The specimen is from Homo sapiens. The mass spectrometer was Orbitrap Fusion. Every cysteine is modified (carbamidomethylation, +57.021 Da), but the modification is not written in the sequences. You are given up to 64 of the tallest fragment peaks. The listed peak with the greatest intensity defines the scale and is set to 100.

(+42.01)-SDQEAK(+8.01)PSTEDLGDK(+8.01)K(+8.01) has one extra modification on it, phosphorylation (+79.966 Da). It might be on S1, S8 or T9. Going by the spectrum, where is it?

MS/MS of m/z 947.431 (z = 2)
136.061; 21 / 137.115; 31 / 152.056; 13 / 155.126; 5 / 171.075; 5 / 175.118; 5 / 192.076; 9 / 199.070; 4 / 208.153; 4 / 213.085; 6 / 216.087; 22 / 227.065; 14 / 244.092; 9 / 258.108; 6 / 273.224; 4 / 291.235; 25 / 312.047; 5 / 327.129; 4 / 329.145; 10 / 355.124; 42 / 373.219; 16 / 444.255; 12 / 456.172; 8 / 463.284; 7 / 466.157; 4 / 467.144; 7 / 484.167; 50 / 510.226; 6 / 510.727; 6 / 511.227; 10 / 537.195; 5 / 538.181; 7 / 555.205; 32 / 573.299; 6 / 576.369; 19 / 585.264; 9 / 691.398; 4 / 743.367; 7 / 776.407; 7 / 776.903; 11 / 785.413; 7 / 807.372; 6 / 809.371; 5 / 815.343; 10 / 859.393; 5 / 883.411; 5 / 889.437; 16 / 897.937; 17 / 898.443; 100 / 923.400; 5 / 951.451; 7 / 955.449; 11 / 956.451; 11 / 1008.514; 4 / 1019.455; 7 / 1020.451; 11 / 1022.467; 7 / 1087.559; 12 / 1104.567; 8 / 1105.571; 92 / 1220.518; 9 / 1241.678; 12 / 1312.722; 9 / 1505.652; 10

The fragment evidence, y10 at 1105.571, y11 at 1241.678 and y12 at 1312.722, agrees with S1 but not with S8. When tested against y10 at 1105.571, y11 at 1241.678 and y12 at 1312.722, the placement at S1 holds and the placement at T9 does not. The site turns out to be S1: (+42.01)-S(+79.97)DQEAK(+8.01)PSTEDLGDK(+8.01)K(+8.01).

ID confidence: 99%
Interpreted peaks: parent-H3PO4²⁺ = 898.443; y10 = 1105.571; b4-H3PO4 = 484.167; b3-H3PO4 = 355.124; b5-H3PO4 = 555.205; y1-H2O = 137.115; y2 = 291.235; y5 = 576.369; b2-H3PO4 = 227.065; y11 = 1241.678; y10-H2O = 1087.559; y14-NH3²⁺ = 776.903; internal-QEA = 329.145; b14-H3PO4 = 1505.652; b11-H3PO4 = 1220.518; y12 = 1312.722; internal-DQ = 244.092; y14²⁺ = 785.413; y4 = 463.284; y14-H2O²⁺ = 776.407; internal-QE = 258.108; y1 = 155.126; y9 = 1008.514; y6 = 691.398; internal-AK(+8.01) = 208.153; y2-H2O = 273.224